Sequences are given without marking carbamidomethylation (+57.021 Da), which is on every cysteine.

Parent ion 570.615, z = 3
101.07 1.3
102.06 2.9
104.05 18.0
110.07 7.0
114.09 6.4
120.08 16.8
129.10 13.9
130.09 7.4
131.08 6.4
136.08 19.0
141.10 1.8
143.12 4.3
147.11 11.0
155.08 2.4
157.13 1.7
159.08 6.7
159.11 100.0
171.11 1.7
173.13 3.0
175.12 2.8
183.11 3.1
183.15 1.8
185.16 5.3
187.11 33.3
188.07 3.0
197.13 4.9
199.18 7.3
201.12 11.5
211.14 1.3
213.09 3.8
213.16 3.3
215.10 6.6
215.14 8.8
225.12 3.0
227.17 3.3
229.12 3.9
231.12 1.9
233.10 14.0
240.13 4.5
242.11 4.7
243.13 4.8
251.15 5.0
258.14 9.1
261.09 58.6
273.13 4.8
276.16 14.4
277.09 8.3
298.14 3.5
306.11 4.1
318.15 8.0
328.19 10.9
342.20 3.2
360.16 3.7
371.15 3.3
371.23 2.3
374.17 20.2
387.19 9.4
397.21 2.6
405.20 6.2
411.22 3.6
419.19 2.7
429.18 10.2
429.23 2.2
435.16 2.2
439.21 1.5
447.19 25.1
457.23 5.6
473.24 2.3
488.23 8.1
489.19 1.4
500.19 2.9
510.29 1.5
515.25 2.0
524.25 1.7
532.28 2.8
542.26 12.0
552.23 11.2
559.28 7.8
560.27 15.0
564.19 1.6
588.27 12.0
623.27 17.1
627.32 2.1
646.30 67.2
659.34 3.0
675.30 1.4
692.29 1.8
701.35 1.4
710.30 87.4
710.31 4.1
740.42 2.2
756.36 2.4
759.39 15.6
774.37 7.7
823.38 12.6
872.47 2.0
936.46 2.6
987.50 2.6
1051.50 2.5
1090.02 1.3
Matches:
1. SVMEIVDLISAM[Oxidation]EEK - 0.99
Molecular formula: C72H124N16O27S2 | Monoisotopic mass: 1708.8263 Da | Bonds covered: 13 of 14 | Observed mass: 1708.823 Da | Order not shown by the fragments: S1-V2
Annotation: 147.11 = y1; 276.16 = y2; 405.20 = y3; 552.23 = y4; 623.27 = y5; 710.30 = y6; 823.38 = y7; 1051.50 = y9; 187.11 = b2; 318.15 = b3; 447.19 = b4; 560.27 = b5; 659.34 = b6; 774.37 = b7; 129.10 = y1-H2O; 130.09 = y1-NH3; 258.14 = y2-H2O; 387.19 = y3-H2O; 488.23 = y4-CH4SO; 646.30 = y6-CH4SO; 692.29 = y6-H2O; 759.39 = y7-CH4SO; 872.47 = y8-CH4SO; 987.50 = y9-CH4SO; 429.18 = b4-H2O; 542.26 = b5-H2O; 756.36 = b7-H2O; 159.11 = a2; 419.19 = a4; 532.28 = a5; 131.08 = internal SA-CO; 159.08 = internal SA; 173.13 = internal IS-CO; 183.11 = internal IS-H2O; 185.16 = internal IV-CO; 199.18 = internal LI-CO; 201.12 = internal IS; 213.16 = internal IV; 215.10 = internal VD; 215.14 = internal EI-CO; 225.12 = internal EI-H2O; 227.17 = internal LI; 229.12 = internal DL; 231.12 = internal VM; 233.10 = internal ME-CO; 243.13 = internal EI; 261.09 = internal ME; 277.09 = internal M[Oxidation]E; 306.11 = internal SAM[Oxidation]; 328.19 = internal IVD; 342.20 = internal EIV; 360.16 = internal VME; 374.17 = internal MEI; 429.23 = internal DLIS; 435.16 = internal SAM[Oxidation]E; 457.23 = internal EIVD; 473.24 = internal VMEI; 102.06 = immonium E; 104.05 = immonium M

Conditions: Peptides were produced with trypsin as the protease. Spectrometer: Q Exactive. Fragment m/z values are singly charged equivalents where a charge could be assigned, and as recorded otherwise.